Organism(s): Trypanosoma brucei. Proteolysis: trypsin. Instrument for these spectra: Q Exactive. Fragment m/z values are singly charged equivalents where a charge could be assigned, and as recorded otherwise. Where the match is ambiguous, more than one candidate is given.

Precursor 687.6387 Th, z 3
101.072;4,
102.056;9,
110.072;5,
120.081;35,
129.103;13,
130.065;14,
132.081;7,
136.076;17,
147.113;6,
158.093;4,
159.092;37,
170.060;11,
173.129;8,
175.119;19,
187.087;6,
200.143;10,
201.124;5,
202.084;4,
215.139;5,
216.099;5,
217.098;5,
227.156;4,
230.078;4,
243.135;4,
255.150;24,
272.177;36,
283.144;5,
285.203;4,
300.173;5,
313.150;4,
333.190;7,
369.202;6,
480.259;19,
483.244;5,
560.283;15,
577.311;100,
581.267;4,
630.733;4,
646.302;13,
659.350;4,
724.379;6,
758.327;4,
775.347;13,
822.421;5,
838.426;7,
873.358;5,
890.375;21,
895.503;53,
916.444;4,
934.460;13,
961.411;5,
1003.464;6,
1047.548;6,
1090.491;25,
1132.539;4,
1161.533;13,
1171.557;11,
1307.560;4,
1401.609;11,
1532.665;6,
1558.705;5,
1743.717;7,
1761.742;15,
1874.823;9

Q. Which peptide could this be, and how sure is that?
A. WLNDNQEASLDEYNH[Carbamidomethyl]R (90%)

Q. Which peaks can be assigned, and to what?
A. 175.12 -> y1, 369.20 -> y2, 483.24 -> y3, 646.30 -> y4, 775.35 -> y5, 890.38 -> y6, 1003.46 -> y7, 1090.49 -> y8, 1161.53 -> y9, 581.27 -> y9 2+, 1532.67 -> y12, 1761.74 -> y14, 1874.82 -> y15, 300.17 -> b2, 1171.56 -> b10, 158.09 -> y1-NH3, 758.33 -> y5-NH3, 873.36 -> y6-NH3, 1401.61 -> y11-NH3, 1743.72 -> y14-H2O, 272.18 -> a2, 101.07 -> imm Q, 102.06 -> imm E, 110.07 -> imm H, 136.08 -> imm Y, 159.09 -> imm W

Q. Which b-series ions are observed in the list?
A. b2 and b10.

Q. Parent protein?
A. Heat shock protein 70 (Tb11.01.3110, Q383E5), residues 583 to 598.

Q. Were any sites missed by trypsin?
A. No.

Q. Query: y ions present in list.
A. y1, y2, y3, y4, y5, y6, y7, y8, y9, y12, y14 and y15.